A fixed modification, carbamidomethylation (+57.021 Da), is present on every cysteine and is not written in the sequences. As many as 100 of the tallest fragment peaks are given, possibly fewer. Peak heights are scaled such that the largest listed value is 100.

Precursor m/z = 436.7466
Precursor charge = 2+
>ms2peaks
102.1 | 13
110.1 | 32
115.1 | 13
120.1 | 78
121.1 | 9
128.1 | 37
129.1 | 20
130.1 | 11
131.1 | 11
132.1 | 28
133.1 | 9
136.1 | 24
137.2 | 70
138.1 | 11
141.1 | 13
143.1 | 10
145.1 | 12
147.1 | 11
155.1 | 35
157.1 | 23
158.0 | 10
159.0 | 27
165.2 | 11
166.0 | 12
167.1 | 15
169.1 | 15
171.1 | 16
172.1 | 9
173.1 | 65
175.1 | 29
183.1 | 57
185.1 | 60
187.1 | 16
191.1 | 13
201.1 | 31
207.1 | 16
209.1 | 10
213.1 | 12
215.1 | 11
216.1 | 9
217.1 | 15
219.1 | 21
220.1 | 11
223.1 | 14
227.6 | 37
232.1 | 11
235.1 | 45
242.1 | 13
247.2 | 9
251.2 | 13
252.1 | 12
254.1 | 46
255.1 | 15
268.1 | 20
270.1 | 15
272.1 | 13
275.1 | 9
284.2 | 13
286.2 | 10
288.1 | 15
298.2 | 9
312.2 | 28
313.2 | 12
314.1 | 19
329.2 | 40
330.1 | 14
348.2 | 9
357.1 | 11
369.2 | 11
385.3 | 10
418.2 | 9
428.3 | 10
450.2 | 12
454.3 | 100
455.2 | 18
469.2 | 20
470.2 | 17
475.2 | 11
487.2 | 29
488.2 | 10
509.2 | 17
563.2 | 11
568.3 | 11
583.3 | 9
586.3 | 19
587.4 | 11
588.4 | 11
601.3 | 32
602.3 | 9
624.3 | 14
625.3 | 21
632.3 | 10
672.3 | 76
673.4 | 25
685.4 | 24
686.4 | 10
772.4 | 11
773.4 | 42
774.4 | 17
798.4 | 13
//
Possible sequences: {"VTAFPATR[+10.0083]": 0.99}
Modifications: a heavy SILAC label on R8
Chemical formula: C33[13C]6H63N7[15N]4O11
Precursor error: -0.5 ppm
Intensity explained: 36%
Taxon: Homo sapiens
Measured neutral mass: 871.479 Da
Stretches of unproven order: none
Peak identities: 454.3 [y4], 120.1 [imm F], 672.3 [y6], 173.1 [a2], 185.1 [y1], 183.1 [b2-18], 254.1 [b3-18], 773.4 [y7], 227.6 [y4(2+)], 601.3 [y5], 201.1 [b2], 673.4 [y6 isotope], 268.1 [y2-18], 455.2 [y4 isotope], 774.4 [y7 isotope], 272.1 [b3], 357.1 [y3], 286.2 [y2], 602.3 [y5 isotope]

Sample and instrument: The sample material stems from Homo sapiens. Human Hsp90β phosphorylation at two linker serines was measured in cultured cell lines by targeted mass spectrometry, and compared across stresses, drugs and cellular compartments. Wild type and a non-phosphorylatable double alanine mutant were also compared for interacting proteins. Instrument of acquisition: Orbitrap Fusion. Low-resolution MS/MS; allow 0.5 m/z on fragment masses.